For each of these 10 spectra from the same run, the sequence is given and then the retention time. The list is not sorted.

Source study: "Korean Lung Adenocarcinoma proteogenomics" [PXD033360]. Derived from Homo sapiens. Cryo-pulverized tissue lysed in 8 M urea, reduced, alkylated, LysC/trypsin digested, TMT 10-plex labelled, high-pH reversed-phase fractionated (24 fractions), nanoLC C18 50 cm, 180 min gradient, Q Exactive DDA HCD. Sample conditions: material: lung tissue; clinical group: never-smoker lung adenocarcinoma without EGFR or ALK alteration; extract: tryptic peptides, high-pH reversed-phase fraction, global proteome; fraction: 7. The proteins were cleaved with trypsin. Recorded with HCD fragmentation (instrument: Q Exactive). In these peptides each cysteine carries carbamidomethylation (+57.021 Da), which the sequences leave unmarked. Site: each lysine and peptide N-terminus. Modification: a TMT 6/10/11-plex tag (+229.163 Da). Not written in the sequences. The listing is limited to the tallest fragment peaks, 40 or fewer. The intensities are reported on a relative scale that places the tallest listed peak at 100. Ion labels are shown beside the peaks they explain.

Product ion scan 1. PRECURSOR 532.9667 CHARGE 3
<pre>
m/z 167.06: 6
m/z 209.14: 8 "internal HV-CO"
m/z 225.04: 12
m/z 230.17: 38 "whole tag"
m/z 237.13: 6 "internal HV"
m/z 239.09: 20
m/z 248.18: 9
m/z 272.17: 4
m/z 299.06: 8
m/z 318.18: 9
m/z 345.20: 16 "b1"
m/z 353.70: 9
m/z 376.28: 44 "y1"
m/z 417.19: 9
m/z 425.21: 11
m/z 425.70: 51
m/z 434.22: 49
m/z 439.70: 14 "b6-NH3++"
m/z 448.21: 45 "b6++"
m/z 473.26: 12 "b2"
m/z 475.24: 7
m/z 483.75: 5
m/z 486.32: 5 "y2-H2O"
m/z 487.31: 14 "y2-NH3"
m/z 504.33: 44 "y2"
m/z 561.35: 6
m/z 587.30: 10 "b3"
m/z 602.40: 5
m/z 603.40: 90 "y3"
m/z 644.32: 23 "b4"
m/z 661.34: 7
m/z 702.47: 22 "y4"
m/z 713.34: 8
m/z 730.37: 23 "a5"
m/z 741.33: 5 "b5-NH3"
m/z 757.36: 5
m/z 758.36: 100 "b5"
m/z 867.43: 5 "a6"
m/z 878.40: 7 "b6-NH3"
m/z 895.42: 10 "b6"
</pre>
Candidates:
1. DQNGNHVVQK (0.99)
tR = 78.0 min

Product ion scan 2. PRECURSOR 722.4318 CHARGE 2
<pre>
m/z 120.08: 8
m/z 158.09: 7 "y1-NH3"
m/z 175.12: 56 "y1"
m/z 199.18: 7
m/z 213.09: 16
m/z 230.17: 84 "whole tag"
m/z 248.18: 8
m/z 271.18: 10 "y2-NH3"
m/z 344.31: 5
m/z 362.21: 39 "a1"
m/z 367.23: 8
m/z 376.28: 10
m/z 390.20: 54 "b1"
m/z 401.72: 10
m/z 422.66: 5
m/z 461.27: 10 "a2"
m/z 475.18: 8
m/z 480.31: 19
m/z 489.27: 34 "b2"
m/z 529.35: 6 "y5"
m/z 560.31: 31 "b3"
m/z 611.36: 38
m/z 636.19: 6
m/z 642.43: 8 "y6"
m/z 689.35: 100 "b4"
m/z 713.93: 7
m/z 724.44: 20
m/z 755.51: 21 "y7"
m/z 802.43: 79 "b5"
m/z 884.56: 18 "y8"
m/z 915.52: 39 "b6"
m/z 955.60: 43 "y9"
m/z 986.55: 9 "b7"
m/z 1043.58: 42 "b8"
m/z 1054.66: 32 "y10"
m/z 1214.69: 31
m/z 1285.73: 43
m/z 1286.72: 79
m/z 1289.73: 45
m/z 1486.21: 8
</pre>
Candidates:
1. CVAEIIAGLIR (0.99)
tR = 177.8 min

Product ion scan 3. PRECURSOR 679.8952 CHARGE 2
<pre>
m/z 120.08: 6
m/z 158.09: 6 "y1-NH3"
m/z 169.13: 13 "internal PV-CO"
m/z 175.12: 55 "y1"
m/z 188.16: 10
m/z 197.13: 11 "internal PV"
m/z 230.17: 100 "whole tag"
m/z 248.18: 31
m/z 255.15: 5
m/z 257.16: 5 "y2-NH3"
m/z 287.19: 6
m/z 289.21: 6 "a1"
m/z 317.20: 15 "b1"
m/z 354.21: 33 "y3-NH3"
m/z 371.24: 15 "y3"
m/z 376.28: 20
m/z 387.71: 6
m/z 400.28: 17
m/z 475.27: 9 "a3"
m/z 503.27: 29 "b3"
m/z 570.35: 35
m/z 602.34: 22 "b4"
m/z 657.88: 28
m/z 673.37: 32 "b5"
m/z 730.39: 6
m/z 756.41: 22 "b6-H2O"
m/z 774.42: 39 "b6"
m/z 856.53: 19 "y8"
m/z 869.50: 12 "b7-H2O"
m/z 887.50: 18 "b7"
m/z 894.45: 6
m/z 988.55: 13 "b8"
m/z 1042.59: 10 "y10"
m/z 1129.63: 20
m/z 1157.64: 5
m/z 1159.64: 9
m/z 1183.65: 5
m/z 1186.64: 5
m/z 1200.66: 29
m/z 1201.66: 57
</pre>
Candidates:
1. SGEVATITPVR (0.99)
tR = 113.0 min

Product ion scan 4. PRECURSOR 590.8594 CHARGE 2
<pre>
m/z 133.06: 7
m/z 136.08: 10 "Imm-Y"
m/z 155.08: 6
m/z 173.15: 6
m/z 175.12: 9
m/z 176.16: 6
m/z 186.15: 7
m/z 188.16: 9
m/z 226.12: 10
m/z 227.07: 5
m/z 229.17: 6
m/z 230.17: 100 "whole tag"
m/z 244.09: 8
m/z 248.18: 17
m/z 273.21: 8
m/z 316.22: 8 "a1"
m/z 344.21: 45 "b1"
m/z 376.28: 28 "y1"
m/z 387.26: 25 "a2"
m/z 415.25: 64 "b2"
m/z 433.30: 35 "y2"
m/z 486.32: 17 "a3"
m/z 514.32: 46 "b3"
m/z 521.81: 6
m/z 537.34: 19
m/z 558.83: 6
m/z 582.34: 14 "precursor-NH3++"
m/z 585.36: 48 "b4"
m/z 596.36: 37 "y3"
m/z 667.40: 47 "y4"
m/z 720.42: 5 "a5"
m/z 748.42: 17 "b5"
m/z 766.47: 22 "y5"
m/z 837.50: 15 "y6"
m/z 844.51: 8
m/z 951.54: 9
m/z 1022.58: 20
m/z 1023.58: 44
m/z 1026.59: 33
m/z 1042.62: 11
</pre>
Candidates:
1. NAVAYGK (0.99)
tR = 100.1 min

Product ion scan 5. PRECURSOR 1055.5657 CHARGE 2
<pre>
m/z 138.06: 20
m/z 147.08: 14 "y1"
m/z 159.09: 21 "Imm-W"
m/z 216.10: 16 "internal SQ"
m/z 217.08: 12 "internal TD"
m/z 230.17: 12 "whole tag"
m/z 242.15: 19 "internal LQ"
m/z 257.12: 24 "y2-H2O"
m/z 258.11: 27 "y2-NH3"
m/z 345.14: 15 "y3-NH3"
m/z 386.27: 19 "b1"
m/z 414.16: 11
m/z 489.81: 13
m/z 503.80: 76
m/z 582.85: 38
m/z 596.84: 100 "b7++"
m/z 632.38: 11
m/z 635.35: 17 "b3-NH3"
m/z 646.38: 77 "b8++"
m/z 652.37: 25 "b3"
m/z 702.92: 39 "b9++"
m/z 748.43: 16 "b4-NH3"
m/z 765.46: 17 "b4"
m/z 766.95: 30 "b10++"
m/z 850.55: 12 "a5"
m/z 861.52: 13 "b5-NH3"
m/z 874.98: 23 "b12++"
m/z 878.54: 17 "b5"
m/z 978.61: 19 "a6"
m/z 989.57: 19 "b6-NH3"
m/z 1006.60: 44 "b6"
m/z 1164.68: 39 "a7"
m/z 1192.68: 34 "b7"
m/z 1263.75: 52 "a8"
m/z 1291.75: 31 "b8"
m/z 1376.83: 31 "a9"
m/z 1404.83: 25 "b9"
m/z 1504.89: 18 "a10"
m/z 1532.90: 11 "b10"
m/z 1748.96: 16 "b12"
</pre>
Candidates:
1. RHEILQWVLQTDSQQ (0.99)
tR = 151.0 min

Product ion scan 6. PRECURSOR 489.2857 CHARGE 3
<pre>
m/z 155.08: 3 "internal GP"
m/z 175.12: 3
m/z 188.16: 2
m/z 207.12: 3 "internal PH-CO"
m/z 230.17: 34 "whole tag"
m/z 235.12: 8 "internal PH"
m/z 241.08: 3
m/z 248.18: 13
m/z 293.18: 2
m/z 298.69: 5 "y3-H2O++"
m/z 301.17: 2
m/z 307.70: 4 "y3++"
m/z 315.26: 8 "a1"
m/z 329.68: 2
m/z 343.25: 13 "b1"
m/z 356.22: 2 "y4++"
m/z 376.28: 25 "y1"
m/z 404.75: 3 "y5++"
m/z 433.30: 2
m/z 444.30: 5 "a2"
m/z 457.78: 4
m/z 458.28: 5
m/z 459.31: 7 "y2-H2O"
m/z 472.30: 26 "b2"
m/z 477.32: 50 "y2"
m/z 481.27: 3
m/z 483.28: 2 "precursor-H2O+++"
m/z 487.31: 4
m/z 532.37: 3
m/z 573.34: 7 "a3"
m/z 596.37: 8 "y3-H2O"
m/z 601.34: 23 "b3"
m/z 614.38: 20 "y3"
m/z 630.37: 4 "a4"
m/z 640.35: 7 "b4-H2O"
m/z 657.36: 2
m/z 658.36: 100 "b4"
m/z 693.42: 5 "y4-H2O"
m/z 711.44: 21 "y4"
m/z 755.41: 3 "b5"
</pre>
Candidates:
1. LEEGPPHTK (0.99)
tR = 95.0 min

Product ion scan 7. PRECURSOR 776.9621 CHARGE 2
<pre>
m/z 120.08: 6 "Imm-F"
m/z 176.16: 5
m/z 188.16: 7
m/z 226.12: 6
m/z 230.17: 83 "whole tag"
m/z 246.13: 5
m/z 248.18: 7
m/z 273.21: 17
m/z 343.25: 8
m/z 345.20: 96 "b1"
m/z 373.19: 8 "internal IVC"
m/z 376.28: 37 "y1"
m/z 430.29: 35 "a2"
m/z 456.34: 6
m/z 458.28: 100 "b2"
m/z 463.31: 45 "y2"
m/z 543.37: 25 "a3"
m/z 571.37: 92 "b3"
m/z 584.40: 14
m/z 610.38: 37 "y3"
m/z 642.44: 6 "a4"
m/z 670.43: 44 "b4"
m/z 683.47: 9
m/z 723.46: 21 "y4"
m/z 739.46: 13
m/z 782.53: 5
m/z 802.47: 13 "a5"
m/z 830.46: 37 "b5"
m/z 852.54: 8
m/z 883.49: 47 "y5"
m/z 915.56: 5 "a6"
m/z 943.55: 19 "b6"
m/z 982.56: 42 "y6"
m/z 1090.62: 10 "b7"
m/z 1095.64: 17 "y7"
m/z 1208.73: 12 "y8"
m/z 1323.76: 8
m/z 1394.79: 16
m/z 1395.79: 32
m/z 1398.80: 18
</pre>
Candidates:
1. DLIVCLFSK (0.99)
tR = 174.5 min

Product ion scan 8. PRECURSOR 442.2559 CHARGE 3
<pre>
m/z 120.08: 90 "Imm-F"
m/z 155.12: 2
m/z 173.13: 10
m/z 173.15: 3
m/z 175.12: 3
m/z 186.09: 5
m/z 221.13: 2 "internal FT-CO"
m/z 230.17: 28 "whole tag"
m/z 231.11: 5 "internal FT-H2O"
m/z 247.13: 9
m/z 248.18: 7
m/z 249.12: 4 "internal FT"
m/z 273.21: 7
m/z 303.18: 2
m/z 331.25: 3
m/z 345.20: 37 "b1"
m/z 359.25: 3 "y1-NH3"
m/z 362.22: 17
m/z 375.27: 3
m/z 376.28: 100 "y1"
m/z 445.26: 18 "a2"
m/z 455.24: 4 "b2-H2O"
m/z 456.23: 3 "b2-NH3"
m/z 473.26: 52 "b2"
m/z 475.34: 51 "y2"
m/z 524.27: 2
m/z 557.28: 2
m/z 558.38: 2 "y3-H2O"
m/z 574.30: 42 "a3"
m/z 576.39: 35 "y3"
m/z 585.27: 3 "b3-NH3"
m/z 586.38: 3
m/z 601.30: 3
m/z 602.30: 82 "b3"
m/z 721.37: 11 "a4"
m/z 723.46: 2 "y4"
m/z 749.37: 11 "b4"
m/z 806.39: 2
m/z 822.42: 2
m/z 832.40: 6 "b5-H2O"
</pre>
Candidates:
1. DQEFTVK (0.99)
tR = 119.9 min

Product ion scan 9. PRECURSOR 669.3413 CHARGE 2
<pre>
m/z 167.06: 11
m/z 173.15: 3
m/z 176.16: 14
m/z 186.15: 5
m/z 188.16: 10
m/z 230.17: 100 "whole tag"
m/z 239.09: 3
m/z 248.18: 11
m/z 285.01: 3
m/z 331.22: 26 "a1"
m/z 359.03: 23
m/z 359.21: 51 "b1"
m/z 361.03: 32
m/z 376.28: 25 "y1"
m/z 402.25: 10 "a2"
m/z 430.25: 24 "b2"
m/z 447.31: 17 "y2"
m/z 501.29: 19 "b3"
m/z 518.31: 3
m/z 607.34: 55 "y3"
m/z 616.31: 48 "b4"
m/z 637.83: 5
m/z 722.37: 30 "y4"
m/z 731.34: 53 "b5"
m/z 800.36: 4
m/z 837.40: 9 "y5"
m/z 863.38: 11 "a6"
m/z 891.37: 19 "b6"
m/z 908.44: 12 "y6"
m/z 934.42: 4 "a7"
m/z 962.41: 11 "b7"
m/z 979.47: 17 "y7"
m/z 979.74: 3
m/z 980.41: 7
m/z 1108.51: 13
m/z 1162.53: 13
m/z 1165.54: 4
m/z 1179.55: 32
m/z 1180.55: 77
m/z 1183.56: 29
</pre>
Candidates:
1. EAADDCAK (0.99)
tR = 83.4 min

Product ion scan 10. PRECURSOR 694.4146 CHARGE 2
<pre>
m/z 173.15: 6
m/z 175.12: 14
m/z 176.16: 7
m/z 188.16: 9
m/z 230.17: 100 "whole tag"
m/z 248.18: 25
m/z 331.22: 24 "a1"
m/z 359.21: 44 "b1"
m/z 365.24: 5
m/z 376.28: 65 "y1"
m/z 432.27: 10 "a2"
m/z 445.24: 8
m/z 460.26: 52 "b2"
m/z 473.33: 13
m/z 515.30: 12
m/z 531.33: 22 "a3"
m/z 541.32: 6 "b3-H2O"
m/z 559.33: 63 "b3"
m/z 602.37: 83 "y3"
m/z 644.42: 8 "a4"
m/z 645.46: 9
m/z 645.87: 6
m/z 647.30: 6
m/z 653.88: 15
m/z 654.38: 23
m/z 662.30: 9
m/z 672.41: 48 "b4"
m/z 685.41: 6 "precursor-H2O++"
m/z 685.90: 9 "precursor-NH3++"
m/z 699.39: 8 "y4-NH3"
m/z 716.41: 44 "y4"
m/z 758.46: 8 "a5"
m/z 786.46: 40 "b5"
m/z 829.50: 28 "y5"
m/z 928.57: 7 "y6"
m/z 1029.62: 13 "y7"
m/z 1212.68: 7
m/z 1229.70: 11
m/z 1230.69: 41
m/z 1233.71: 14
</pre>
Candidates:
1. ETVINPEK (0.99)
tR = 114.0 min